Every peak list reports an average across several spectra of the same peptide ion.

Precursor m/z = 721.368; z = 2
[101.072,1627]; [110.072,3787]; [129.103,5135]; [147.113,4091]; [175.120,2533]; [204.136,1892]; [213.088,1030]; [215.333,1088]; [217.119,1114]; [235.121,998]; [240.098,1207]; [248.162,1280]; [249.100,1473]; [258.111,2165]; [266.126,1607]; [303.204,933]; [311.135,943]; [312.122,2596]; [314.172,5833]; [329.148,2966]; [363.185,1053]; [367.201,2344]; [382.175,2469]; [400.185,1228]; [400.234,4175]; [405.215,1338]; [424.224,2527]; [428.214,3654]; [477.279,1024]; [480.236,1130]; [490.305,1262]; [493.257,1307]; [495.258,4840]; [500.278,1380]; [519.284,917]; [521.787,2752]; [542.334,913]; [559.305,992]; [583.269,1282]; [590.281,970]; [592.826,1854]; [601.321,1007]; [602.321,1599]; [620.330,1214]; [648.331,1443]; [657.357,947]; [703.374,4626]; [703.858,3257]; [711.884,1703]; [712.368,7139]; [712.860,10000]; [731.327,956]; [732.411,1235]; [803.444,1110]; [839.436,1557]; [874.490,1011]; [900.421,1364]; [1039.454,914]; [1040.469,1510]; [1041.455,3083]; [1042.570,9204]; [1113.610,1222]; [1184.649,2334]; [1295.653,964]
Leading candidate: QEAAP(+31.99)AAASAPAAGVK [probable, 90%]
Modifications: dioxidation on P5
Formula: C60H100N18O23
Intensity explained: 46%
Backbone bonds with an ion: 7 of 15
Order not shown by the fragments: P5-A10, P11-A13, G14-V15
Marked peaks: 101.07 is a1 | 129.10 is y1-H2O | 147.11 is y1 | 240.10 is b2-H2O | 258.11 is b2 | 303.20 is y3 | 311.14 is b3-H2O | 312.12 is b3-NH3 | 329.15 is b3 | 382.18 is b4-H2O | 400.19 is b4 | 521.79 is y12++ | 542.33 is y6 | 592.83 is y14++ | 648.33 is y15-H2O++ | 657.36 is y15++ | 712.37 is parent-H2O++ | 712.86 is parent-NH3++ | 900.42 is b10 | 1042.57 is y12 | 1113.61 is y13 | 1184.65 is y14 | 1295.65 is b15

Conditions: Material from Escherichia coli was analysed. Fragment ions were generated by HCD.